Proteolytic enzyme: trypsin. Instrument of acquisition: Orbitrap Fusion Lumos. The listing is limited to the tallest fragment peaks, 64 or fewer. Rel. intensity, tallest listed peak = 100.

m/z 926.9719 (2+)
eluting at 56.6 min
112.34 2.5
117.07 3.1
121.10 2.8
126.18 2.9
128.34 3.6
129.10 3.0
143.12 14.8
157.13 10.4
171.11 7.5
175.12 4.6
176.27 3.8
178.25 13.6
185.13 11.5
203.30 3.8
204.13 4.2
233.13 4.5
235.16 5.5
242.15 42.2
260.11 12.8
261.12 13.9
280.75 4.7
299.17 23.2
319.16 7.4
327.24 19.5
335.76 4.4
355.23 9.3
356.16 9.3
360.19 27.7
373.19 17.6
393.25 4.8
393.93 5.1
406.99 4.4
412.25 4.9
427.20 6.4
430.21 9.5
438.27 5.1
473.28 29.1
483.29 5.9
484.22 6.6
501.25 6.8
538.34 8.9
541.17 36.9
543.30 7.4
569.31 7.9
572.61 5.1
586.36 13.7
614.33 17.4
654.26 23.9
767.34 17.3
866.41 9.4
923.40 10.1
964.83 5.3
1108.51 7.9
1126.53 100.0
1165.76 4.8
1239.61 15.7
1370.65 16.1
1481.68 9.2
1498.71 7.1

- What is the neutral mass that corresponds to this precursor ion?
  1851.929 Da, found by subtracting 1.00728 from the m/z and multiplying the difference by 2.

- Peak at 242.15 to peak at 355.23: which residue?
  The difference is 113.08, which corresponds to leucine or isoleucine (L/I), residue mass 113.08.

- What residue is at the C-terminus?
  K, lysine.

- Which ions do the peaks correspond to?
  1126.53,y9
242.15,b3
541.17,y4
473.28,IPYV internal
360.19,PYV internal
654.26,y5
299.17,GIQ internal
327.24,a4
373.19,IQM internal
614.33,b6
767.34,y6
1370.65,y11
1239.61,y10
143.12,LG-28 internal
261.12,PY internal
586.36,PYVLI internal
260.11,QM internal
185.13,b2
157.13,a2
430.21,GIQM internal
866.41,y7
355.23,b4
1481.68,y12-17
1108.51,y9-18
171.11,LG internal
319.16,y3
1498.71,y12
483.29,b5
412.25,LGIQ internal
233.13,PY-28 internal
204.13,y2
129.10,y1-18

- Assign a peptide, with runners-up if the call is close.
  ALGIQMIPYVLIC[Cysteinyl]DGK
Chance of being right: 0.90
Next best: none